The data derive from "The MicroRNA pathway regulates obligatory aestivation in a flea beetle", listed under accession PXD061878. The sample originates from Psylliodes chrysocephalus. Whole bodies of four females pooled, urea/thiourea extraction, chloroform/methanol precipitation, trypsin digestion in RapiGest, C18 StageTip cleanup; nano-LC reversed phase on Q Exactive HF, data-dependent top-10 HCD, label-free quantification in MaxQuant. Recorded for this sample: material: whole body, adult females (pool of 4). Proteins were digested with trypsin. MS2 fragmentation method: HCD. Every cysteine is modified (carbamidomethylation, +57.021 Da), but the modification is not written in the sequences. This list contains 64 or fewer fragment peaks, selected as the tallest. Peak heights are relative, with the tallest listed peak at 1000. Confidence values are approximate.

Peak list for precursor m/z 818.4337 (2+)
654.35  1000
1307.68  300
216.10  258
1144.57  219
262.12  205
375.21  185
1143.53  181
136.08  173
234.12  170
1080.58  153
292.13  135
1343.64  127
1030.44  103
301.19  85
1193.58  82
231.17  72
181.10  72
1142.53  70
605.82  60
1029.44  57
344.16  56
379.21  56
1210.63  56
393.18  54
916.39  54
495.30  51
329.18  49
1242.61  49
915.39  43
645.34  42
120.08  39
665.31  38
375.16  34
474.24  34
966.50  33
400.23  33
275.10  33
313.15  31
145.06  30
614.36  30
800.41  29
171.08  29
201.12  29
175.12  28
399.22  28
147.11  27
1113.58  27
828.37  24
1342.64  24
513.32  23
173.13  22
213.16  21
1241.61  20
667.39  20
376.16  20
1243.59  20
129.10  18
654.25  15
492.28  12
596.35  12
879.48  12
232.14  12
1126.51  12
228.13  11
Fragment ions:
mz,ion
147.11,y1
879.48,y8
1113.58,y10
1210.63,y11
605.82,y11^2
1307.68,y12
654.35,y12^2
145.06,b2
216.10,b3
329.18,b4
129.10,y1-H2O
645.34,y12-H2O^2
301.19,a4
120.08,imm F
Peptide call: SGAIPPSFTTTIQSTK
Estimated probability: 90%
Molecular formula: C72H118N18O25
Error: +0.8 ppm
Bonds covered: 7 of 15
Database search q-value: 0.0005
Order not shown by the fragments: S1-G2, S7-F8, T9-T15
Another precursor seems to contribute: YQTVLNSYGNDFGR, 2+, precursor 817.38. Ions: y1 175.12, y2 232.14, b2 292.13, y3 379.21, b3 393.18, y6 665.31, y7 828.37, y9 1029.44, y10 1142.53, y12 1342.64